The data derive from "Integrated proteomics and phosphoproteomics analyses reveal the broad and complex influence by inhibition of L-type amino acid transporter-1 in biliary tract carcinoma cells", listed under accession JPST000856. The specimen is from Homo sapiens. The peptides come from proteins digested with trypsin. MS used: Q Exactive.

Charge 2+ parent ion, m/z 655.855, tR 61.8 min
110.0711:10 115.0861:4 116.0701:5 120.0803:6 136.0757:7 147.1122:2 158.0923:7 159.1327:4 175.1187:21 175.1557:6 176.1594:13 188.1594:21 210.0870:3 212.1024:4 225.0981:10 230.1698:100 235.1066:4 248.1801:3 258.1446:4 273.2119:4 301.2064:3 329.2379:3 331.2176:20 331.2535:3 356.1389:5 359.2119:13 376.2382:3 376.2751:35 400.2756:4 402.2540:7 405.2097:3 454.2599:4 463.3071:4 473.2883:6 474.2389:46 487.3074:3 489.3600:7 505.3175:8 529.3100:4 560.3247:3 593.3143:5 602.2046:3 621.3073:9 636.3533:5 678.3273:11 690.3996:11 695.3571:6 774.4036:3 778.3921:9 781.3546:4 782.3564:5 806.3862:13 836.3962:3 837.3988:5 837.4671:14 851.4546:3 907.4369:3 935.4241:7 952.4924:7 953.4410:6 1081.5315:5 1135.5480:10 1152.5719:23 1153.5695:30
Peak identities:
y1 376.2751
y2 505.3175
y4 690.3996
y5 837.4671
y6 952.4924
b1 359.2119
b2 474.2389
b3 621.3073
b4 678.3273
b5 806.3862
b6 935.4241
y2-H2O 487.3074
a1 331.2176
a3 593.3143
a5 778.3921
a6 907.4369
F immonium 120.0803
whole tag 230.1698
Top candidate: [+229.1629]-EDFGQEK[+229.1629]
How sure: near certain
PTMs: a TMT 6/10/11-plex tag on the N-terminus and a TMT 6/10/11-plex tag on K7 | Molecular formula: C52[13C]8H93N11[15N]2O19 | Calculated monoisotopic mass: 1309.6920 Da | Share of listed intensity explained: 52% | Bonds covered: 6 of 6 | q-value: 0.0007